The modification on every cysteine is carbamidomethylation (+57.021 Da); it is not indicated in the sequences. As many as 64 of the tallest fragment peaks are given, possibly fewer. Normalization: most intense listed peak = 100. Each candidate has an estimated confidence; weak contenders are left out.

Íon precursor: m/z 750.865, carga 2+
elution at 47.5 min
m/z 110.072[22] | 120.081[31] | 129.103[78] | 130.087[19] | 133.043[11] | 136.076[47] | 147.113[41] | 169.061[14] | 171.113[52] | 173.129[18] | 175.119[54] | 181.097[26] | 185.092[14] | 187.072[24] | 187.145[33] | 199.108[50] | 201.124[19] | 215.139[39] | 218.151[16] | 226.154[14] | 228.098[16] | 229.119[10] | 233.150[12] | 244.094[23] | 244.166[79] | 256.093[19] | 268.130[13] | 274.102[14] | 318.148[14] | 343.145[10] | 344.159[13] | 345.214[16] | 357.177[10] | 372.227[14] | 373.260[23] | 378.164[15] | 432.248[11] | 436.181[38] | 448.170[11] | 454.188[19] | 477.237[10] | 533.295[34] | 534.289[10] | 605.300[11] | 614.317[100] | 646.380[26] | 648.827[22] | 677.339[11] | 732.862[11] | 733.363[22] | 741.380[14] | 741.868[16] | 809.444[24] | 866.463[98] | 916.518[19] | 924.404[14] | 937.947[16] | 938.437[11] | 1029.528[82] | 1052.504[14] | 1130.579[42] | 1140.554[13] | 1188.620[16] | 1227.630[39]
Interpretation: EGSPTYGYITSTPK
Certainty: near certain, 99%
Mods: none
Monoisotopic mass: 1499.7144 Da
Bonds covered: 12 of 13
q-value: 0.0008
Source protein: fructokinase (Esi_0087_0031, D7G853)
Observed mass: 1499.715 Da
Order not shown by the fragments: E1-G2
Fragment assignments: 147.113 [y_1] | 244.166 [y_2] | 345.214 [y_3] | 432.248 [y_4] | 533.295 [y_5] | 646.380 [y_6] | 809.444 [y_7] | 866.463 [y_8] | 1029.528 [y_9] | 1130.579 [y_10] | 1227.630 [y_11] | 614.317 [y_11(2+)] | 187.072 [b_2] | 274.102 [b_3] | 129.103 [y_1-H2O] | 130.087 [y_1-NH3] | 226.154 [y_2-H2O] | 648.827 [y_12-H2O(2+)] | 677.339 [y_13-H2O(2+)] | 169.061 [b_2-H2O] | 256.093 [b_3-H2O] | 741.868 [precursor-H2O(2+)] | 171.113 [internal PT-CO] | 181.097 [internal PT-H2O] | 185.092 [internal SP] | 187.145 [internal IT-CO] | 199.108 [internal PT] | 215.139 [internal IT] | 136.076 [Y immonium]

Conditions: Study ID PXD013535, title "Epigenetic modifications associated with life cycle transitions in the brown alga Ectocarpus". The biological material was derived from Ectocarpus siliculosus. Experimental condition: strain: Ec32; material: histones from isolated nuclei; extract: acid-extracted histones, SDS-PAGE gel band, protease digest. Digested with trypsin. For these measurements the instrument was Q Exactive HF-X and fragmentation was done by HCD.